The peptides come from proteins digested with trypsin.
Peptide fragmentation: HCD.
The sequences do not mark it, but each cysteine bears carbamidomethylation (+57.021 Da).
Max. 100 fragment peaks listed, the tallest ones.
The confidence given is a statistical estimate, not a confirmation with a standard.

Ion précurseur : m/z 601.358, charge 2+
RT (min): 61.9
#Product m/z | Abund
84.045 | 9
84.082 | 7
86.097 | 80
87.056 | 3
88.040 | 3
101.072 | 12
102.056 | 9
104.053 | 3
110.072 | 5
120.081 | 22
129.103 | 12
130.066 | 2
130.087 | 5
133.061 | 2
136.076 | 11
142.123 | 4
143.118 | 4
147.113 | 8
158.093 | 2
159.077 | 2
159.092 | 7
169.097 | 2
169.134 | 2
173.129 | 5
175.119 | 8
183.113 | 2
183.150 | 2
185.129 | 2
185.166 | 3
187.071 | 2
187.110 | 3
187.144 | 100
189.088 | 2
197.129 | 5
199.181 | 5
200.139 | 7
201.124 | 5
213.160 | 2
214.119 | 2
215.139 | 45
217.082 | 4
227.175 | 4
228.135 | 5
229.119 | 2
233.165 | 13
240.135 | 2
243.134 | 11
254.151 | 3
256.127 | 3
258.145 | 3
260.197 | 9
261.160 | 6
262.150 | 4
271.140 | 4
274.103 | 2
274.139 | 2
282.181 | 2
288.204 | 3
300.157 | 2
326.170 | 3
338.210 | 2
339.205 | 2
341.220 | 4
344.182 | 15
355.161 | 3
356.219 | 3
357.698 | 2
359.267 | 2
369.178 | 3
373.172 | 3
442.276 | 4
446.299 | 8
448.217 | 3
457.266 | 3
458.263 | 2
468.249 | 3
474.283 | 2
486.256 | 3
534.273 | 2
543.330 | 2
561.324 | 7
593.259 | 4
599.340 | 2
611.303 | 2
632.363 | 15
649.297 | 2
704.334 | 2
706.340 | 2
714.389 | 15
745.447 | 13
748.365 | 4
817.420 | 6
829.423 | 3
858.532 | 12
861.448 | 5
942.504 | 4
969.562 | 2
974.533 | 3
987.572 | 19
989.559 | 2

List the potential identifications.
{"TLELLADSVLK": "99%"}

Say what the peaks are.
Imm-E-H2O = 84.045 | Imm-K-NH3 = 84.082 | Imm-L/I = 86.097 | Imm-D = 88.040 | Imm-E = 102.056 | y1-H2O = 129.103 | y1-NH3 = 130.087 | y1 = 147.113 | internal AD-CO = 159.077 | internal SV-H2O = 169.097 | internal LA = 185.129 | internal VL-CO = 185.166 | internal AD = 187.071 | internal SV = 187.110 | a2 = 187.144 | b2-H2O = 197.129 | internal LL-CO = 199.181 | internal VL = 213.160 | b2 = 215.139 | internal LL = 227.175 | internal LE = 243.134 | y2 = 260.197 | internal ADS = 274.103 | internal LAD = 300.157 | b3-H2O = 326.170 | internal LEL-H2O = 338.210 | b3 = 344.182 | internal LEL = 356.219 | y3 = 359.267 | internal ADSV = 373.172 | y4 = 446.299 | b4 = 457.266 | y5 = 561.324 | y6 = 632.363 | y7 = 745.447 | y8 = 858.532 | y9-H2O = 969.562 | y9 = 987.572

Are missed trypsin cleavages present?
None were missed.

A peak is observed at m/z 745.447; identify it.
At m/z 745.447 the ion is y7, which denotes the last 7 residues (LADSVLK), charge 1+.

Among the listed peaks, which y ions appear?
y1, y2, y3, y4, y5, y6, y7, y8 and y9.

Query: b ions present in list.
b2, b3 and b4.